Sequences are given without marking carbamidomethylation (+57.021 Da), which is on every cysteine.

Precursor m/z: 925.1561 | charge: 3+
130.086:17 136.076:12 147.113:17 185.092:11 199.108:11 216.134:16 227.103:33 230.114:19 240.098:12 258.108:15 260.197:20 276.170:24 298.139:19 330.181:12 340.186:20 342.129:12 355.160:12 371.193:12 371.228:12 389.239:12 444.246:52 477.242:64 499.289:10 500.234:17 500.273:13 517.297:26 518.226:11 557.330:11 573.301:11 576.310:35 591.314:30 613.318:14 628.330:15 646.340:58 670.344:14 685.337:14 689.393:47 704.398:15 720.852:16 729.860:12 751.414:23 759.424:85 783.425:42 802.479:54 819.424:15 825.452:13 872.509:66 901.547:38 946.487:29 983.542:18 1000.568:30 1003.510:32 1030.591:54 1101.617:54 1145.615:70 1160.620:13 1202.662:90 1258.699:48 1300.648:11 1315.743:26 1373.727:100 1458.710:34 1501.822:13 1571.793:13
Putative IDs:
1) SKLDPEIYGPAESAITTQIIEQEIK (very high)
Molecular formula: C123H201N29O43
Calculated mass: 2772.4433 Da
Error: +1.1 ppm
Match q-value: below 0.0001
Protein's organism: Cajanus cajan
Ions assigned: {"y1+": 147.113, "y2+": 260.197, "y3+": 389.239, "y4+": 517.297, "y5+": 646.340, "y6+": 759.424, "y7+": 872.509, "y8+": 1000.568, "y9+": 1101.617, "y10+": 1202.662, "y11+": 1315.743, "b2+": 216.134, "b4+": 444.246, "b6+": 670.344, "b7+": 783.425, "b8+": 946.487, "b9+": 1003.510, "b12+": 1300.648, "b14+": 1458.710, "b14++": 729.860, "b15+": 1571.793, "y1-NH3+": 130.086, "y3-H2O+": 371.228, "y4-H2O+": 499.289, "y4-NH3+": 500.273, "y5-H2O+": 628.330, "y8-NH3+": 983.542, "b2-NH3+": 199.108, "b13-H2O++": 685.337, "b14-H2O++": 720.852, "int PE": 227.103, "int TQ": 230.114, "int EQ-H2O": 240.098, "int EQ": 258.108, "int PAE": 298.139, "int PEI": 340.186, "int DPE": 342.129, "int GPAE": 355.160, "int IEQ": 371.193, "int IEQE": 500.234, "Y immonium": 136.076}
Looks chimeric with: LSFKDLDEVILVGGSTR (2+), giving y5+ 477.242, y6+ 576.310, b5+ 591.314, y7+ 689.393, b6+ 704.398, y8+ 802.479, b7+ 819.424, y9+ 901.547, y10+ 1030.591, y11+ 1145.615, b10+ 1160.620, y12+ 1258.699, y13+ 1373.727, y14+ 1501.822

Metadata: Species: Cajanus cajan. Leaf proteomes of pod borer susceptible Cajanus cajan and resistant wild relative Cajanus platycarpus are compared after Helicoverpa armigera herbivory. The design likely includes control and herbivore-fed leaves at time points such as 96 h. Experimental condition: material: leaf. The enzyme used for digestion was trypsin. What were the spectra measured on? Q Exactive HF.